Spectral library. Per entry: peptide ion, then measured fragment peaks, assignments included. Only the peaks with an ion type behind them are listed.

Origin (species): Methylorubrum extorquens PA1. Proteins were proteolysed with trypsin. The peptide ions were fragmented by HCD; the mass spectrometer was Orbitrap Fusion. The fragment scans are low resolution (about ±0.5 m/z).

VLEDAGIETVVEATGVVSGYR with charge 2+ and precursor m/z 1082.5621
175.0 239 y1
185.2 346 a2
213.2 182 b2
482.3 682 y4
557.4 210 a6
581.4 462 y5
585.3 383 b6
680.4 243 y6 or b7-H2O
698.3 255 b7
827.5 221 b8
838.6 999 y8
839.5 277 y8 13C
909.4 378 y9
1038.7 605 y10
1137.6 709 y11
1138.8 248 y11 13C
1236.7 647 y12
1466.7 450 y14
1636.8 215 y16
Probability correct: 99%

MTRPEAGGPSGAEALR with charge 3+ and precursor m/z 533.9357
175.1 466 y1
400.8 999 y8^2 or b8^2
457.9 197 y10^2
488.4 300 y4
559.5 342 y5
615.4 391 b5
616.3 576 y6
686.4 283 b6
703.4 824 y7
704.4 234 y7 13C
713.3 214 b15^2
800.3 820 b8 or y8
Probability correct: 99%

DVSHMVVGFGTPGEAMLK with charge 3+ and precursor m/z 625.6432
120.1 414 imm. F
129.2 68 y1-H2O
147.2 85 y1
215.1 57 b2
260.2 85 y2
373.3 736 y7^2 or y3-H2O
384.7 47 b7^2
421.3 41 b4-H2O
423.7 99 y8^2
439.3 113 b4
443.3 182 y9-H2O^2
570.3 263 b5
571.3 94 b5 13C
591.4 117 y5
619.8 90 precursor-H2O^3
641.4 60 a6
648.4 220 y6
669.4 318 b6
670.3 107 b6 13C
745.4 999 y7
746.5 203 y7 13C
768.5 248 b7
769.3 46 b7 13C
825.5 308 b8
826.4 150 b8 13C
885.5 118 y9-H2O
903.6 102 y9
972.5 100 b9
973.6 42 b9 13C
1029.6 124 b10
1030.8 62 b10 13C
1089.7 61 y11-H2O
Probability correct: 99%

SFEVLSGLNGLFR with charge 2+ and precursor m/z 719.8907
120.2 220 imm. F
175.2 203 y1
207.1 833 a2
235.1 525 b2
322.1 235 y2
364.0 999 b3
435.3 172 y3
463.3 320 b4
492.3 157 y4
589.3 199 y5-NH3
606.5 321 y5
710.9 279 precursor-H2O^2
776.5 676 y7
777.7 162 y7 13C
863.5 856 y8
864.5 415 y8 13C
976.6 507 y9
977.6 134 y9 13C
Probability correct: 99%

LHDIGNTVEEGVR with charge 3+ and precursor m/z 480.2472
175.1 160 y1
251.1 83 b2
331.2 223 y3
366.1 90 b3
367.3 153 b7-H2O^2
451.3 60 a4
460.3 236 y4
536.4 89 b5
571.3 141 y5-H2O
572.4 72 y5-H2O 13C
589.3 999 y5
590.4 219 y5 13C
650.5 97 b6
688.4 67 y6
733.4 194 b7-H2O
734.5 53 b7-H2O 13C
751.5 147 b7
Probability correct: 99%